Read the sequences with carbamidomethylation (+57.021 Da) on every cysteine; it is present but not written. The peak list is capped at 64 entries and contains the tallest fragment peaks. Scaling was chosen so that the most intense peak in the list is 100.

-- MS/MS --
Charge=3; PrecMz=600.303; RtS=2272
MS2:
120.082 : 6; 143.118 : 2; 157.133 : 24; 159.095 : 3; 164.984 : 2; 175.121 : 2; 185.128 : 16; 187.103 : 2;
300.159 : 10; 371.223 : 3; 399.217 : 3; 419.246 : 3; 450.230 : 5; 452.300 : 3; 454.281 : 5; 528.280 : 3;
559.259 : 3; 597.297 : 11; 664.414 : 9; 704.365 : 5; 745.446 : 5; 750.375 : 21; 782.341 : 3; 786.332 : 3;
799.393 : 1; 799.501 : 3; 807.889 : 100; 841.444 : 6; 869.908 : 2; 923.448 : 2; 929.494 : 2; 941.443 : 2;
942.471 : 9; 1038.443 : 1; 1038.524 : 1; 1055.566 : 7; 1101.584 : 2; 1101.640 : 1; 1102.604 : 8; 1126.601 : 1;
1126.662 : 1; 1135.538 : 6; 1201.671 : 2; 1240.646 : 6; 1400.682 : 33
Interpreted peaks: y1 175.12; y3 419.25; y6 704.37; y7 841.44; y8 942.47; y9 1055.57; y9^2+ 528.28; y10 1126.60; y11 1240.65; y12 1400.68; y13^2+ 750.38; y14^2+ 807.89; b2 185.13; b3 300.16; b4 399.22; b5 559.26; y9-17 1038.52; b9-17 941.44; b11-17 1135.54; a2 157.13
First choice: ALDVCNAITHGVEMLR (99%)
Intensity explained: 74%
Backbone bonds with an ion: 11 of 15
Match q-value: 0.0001
Source protein: Serine/arginine repetitive matrix protein like (CEY00_Acc20044, A0A2R6Q8I6)
Organism: Actinidia chinensis
Observed mass: 1797.887 Da
Stretches of unproven order: A1-L2, G11-E13, M14-L15

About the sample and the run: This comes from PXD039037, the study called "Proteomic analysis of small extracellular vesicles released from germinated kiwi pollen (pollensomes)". Sample origin: Actinidia chinensis. Sample details: material: extracellular vesicles from pollen; treatment: germinated pollen; medium: germination medium (10% sucrose, boric acid, calcium nitrate). The proteins underwent trypsin digestion. Run on TripleTOF 6600.